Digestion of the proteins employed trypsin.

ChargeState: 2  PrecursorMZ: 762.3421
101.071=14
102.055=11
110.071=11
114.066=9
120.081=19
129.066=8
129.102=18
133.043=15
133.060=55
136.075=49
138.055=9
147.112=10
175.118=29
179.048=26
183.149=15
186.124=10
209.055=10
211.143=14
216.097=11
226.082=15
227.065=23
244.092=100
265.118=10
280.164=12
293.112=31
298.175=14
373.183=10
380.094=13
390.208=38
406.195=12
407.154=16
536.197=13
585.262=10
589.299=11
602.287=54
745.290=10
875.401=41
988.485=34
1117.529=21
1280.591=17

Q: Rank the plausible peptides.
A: DQYELLC[Carbamidomethyl]PDNTR
Match probability: 0.99

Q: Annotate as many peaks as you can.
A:
ion	m/z
imm. Q	101.071
imm. E	102.055
imm. C(cam)	133.043
imm. Y	136.075
y1+	175.118
a2+	216.097
b2-H2O+	226.082
b2-NH3+	227.065
b2+	244.092
int. YE-CO	265.118
int. YE	293.112
y3-NH3+	373.183
y3+	390.208
int. YEL	406.195
b3+	407.154
b4+	536.197
y5-NH3+	585.262
y5+	602.287
y6-NH3+	745.290
y7+	875.401
y8+	988.485
y9+	1117.529
y10+	1280.591

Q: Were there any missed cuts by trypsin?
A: The peptide contains none.

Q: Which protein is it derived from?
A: Inhibitor of carbonic anhydrase (Inhca, A0ABK0LXQ3), residues 348 to 359; number of other genes with the same peptide: 1.